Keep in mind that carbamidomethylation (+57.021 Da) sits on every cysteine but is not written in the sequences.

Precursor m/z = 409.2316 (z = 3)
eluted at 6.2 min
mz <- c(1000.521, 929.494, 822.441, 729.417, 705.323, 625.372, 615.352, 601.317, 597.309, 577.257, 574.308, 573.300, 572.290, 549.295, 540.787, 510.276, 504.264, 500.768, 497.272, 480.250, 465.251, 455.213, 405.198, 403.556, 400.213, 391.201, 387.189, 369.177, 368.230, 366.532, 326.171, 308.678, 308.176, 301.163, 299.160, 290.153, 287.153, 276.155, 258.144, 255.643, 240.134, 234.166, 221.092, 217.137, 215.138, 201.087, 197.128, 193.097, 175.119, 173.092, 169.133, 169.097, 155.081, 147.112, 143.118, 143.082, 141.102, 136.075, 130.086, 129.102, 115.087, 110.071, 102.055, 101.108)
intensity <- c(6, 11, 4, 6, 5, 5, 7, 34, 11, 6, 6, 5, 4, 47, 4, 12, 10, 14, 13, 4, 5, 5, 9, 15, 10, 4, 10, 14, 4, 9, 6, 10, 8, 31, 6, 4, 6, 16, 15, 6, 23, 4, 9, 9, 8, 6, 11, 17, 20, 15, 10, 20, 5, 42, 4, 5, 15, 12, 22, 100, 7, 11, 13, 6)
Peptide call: KPAAEKPVEEK - high, 99%
Elemental formula: C54H92N14O18 | Precursor error: +1.3 ppm | Matched intensity: 73% | Cleavages seen: 10 of 10 | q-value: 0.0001 | From protein: Histone H2B.6 (H2B, O23629) | Protein positions: 13-23 | Species: Arabidopsis thaliana | Residues the ladder does not order: none
Peaks accounted for: 101.108 a1; 102.055 immonium E; 115.087 internal-AA-CO; 129.102 y1-H2O; 130.086 y1-NH3; 141.102 internal-PA-CO; 143.082 internal-AA; 147.112 y1; 169.097 internal-PA; 169.133 internal-PV-CO; 173.092 internal-AE-CO; 197.128 internal-PV; 201.087 internal-AE; 240.134 b5-H2O 2+; 258.144 y2-H2O; 276.155 y2; 301.163 y5 2+; 326.171 internal-PVE; 366.532 y10 3+; 368.230 b4; 369.177 internal-PAAE; 387.189 y3-H2O; 403.556 prec-NH3 3+; 405.198 y3; 455.213 internal-PVEE; 465.251 y8 2+; 480.250 b5-NH3; 497.272 b5; 500.768 y9 2+; 504.264 y4; 540.787 y10-NH3 2+; 549.295 y10 2+; 601.317 y5; 625.372 b6; 729.417 y6; 929.494 y8; 1000.521 y9

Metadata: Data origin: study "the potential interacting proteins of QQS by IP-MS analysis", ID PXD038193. Derived from Arabidopsis thaliana. Sample details: material: anthers; time: flower stage 12-15; genotype: wild type; extract: anti-FLAG immunoprecipitation. Digestion: trypsin. Measured on LTQ (HCD).